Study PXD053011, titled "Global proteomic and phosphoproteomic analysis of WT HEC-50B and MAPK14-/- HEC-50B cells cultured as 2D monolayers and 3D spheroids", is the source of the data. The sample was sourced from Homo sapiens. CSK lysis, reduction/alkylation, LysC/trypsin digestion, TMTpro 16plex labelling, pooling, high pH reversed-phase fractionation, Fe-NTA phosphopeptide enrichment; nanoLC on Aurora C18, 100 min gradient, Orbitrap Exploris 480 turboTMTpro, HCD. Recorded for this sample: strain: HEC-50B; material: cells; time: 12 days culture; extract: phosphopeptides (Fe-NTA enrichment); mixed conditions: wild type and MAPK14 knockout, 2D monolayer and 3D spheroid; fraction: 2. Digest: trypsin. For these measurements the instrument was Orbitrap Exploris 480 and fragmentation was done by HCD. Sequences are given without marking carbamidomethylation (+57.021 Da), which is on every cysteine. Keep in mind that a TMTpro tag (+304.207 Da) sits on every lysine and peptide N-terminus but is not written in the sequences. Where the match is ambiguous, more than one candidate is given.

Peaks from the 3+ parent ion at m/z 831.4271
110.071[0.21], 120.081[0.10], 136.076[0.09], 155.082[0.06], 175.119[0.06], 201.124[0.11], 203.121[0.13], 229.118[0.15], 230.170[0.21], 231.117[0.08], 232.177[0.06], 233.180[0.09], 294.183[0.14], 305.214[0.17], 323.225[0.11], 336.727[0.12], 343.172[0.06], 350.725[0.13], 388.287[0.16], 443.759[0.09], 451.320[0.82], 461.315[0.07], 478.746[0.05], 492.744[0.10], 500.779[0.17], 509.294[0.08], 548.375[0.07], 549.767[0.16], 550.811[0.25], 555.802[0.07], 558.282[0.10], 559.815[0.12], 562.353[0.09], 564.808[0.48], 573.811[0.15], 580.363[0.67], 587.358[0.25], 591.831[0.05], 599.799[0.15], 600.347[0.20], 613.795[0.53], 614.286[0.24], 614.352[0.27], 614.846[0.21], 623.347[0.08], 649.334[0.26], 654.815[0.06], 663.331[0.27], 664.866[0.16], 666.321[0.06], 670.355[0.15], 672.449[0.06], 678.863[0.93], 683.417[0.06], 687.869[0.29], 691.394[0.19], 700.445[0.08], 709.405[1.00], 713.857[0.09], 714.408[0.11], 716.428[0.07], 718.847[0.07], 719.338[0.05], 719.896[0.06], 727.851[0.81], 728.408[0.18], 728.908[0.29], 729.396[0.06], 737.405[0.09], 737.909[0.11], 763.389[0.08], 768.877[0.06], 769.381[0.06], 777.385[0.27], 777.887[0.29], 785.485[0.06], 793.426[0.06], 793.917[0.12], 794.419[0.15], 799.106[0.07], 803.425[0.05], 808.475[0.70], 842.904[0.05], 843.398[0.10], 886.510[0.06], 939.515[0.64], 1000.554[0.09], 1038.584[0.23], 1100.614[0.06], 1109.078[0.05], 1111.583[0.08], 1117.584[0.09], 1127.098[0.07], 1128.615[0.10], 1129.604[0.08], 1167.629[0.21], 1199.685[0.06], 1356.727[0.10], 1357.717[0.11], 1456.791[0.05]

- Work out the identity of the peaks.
  451.320 = y1 | 580.363 = y2 | 709.405 = y3 | 808.475 = y4 | 939.515 = y5 | 1038.584 = y6 | 1167.629 = y7 | 461.315 = b1 | 343.172 = b3++ | 492.744 = b6++ | 549.767 = b7++ | 613.795 = b8++ | 663.331 = b9++ | 727.851 = b10++ | 777.385 = b11++ | 842.904 = b12++ | 562.353 = y2-H2O | 691.394 = y3-H2O | 587.358 = b3-H3PO4 | 294.183 = b3-H3PO4++ | 700.445 = b4-H3PO4 | 350.725 = b4-H3PO4++ | 886.510 = b6-H3PO4 | 443.759 = b6-H3PO4++ | 1000.554 = b7-H3PO4 | 500.779 = b7-H3PO4++ | 1128.615 = b8-H3PO4 | 564.808 = b8-H3PO4++ | 654.815 = b9-NH3++ | 1356.727 = b10-H3PO4 | 678.863 = b10-H3PO4++ | 718.847 = b10-H2O++ | 719.338 = b10-NH3++ | 768.877 = b11-NH3++ | 793.917 = b12-H3PO4++ | 201.124 = int(VE-CO) | 203.121 = int(VM-CO) | 229.118 = int(VE) | 231.117 = int(VM) | 305.214 = whole tag | 769.381 = b11-NH3++ M+1 | 777.887 = b11++ M+1 | 794.419 = b12-H3PO4++ M+1

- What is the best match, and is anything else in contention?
  1. RGS(ph)IGENQVEVMVEEK (0.99)

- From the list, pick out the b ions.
  b1, b3, b6, b7, b8, b9, b10, b11 and b12.

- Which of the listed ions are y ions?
  y1, y2, y3, y4, y5, y6 and y7.

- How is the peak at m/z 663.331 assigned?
  Assignment for m/z 663.331: b9++, i.e. the first 9 residues (RGSIGENQV), charge 2+.

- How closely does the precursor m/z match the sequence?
  The calculated m/z equals 831.4286; accordingly, the error equals -1.8 ppm.